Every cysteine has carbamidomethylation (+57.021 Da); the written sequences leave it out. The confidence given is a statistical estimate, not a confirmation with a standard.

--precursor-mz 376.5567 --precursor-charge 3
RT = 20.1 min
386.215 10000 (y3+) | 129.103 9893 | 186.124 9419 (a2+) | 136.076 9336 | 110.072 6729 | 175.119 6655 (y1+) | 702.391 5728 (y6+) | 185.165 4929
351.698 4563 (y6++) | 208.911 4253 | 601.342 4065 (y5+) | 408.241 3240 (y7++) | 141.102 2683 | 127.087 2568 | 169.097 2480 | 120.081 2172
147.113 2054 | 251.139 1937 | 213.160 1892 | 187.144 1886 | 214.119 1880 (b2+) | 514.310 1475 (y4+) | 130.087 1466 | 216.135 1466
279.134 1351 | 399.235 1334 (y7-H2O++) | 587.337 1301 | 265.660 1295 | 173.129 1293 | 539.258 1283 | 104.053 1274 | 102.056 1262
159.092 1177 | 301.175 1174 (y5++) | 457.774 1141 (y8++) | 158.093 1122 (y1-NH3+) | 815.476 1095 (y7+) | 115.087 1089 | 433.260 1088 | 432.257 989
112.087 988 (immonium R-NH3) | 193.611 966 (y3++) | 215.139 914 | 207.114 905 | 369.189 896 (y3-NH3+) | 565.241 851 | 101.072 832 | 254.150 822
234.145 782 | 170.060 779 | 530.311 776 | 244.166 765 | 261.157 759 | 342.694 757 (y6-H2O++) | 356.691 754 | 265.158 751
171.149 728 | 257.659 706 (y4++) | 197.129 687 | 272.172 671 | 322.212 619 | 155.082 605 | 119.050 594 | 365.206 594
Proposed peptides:
1) NVVLTSKPNR	0.99
PTMs: none; Calculated mass: 1126.6459 Da; Explained intensity: 41%; Bond coverage: 7 of 9; From protein: Uncharacterized protein (BOX15_Mlig007489g2, A0A267ETH5); Species: Macrostomum lignano; Residues whose order the peaks leave open: N1-V2, P8-N9

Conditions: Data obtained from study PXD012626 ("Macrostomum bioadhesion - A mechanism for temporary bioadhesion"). Sample from Macrostomum lignano. Recorded for this sample: strain: DV1; material: tail tissue; extract: deglycosylated. Cleaved with trypsin. MS/MS on Q Exactive, fragmentation by HCD.